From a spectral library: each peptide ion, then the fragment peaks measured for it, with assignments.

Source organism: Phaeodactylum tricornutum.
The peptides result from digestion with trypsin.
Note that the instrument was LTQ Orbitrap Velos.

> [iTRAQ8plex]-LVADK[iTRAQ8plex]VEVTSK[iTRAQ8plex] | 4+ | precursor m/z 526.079
102.055|92 [imm E]
136.076|62
143.101|36
145.103|58
153.107|54
157.096|44
161.111|65
162.095|37
175.119|37
201.123|82 [internal VT]
201.184|64
219.194|117
221.194|54
223.200|67
229.118|87 [internal VE]
259.183|41
269.677|57 [y2^2]
286.141|46
305.209|261 [intact tag]
310.188|48
312.154|46
320.201|53 [y3^2]
352.214|45
379.246|126
388.282|67
412.270|49
418.293|368 [b1]
419.261|52
451.315|438 [y1]
455.283|38
508.335|93
517.362|205 [b2]
520.338|36 [y2-H2O]
521.577|40 [parent-H2O^4]
521.989|59
538.347|456 [y2]
547.342|35
548.376|53
564.397|41
567.863|91
568.365|1000 [b5^2]
588.402|44 [b3]
603.900|43
617.898|369 [b6^2]
619.359|74
629.356|45
638.389|33
639.394|549 [y3]
668.427|36
681.925|52
682.420|771 [b7^2]
703.421|81 [b4]
711.411|37
718.435|47 [internal VADK[iTRAQ8plex]]
720.453|143 [y4-H2O]
731.955|153 [b8^2]
738.463|213 [y4]
767.425|33
773.472|39 [b9-H2O^2]
776.441|53 [internal DK[iTRAQ8plex]VE]
792.971|40 [y9^2]
847.483|45
849.492|48 [y5-H2O]
867.506|121 [y5]
Certainty: 99%

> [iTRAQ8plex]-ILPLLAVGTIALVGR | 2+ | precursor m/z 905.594
112.087|29 [imm R-NH3]
136.076|30
139.086|46
141.096|65
143.101|118
145.107|119
147.109|96
149.117|44
157.098|31 [internal VG]
158.092|30 [y1-NH3]
161.110|42
163.111|48
165.117|32
175.119|124 [y1]
183.149|86 [internal LP-CO]
201.184|145
203.184|40
211.144|140 [internal LP]
219.195|71
232.141|56 [y2]
284.196|29 [internal LAV]
285.199|47
304.227|104
305.211|277 [intact tag]
313.194|38
324.229|186 [internal LPL]
331.207|51 [y3]
343.198|48 [internal GTIA]
390.299|200 [a1]
395.265|187 [internal PLLA]
417.289|59
418.294|1000 [b1]
424.257|46
437.312|43 [internal LPLL]
444.295|32 [y4]
463.325|36
466.339|30
494.332|82 [internal PLLAV]
503.385|48 [a2]
508.348|58
515.327|71 [y5]
531.378|293 [b2]
555.347|30
628.416|65 [y6]
634.394|55
729.462|32 [y7]
741.509|45 [b4]
747.478|60
765.479|36
786.482|131 [y8]
836.523|41
854.605|30 [b5]
885.551|101 [y9]
925.635|35 [b6]
956.588|189 [y10]
1069.669|127 [y11]
1182.758|76 [b9]
1235.778|49
1261.797|32 [y13-H2O]
1262.797|33 [y13-NH3]
1279.807|937 [y13]
1392.890|362 [y14]
1505.975|332
1592.008|35
Certainty: 99%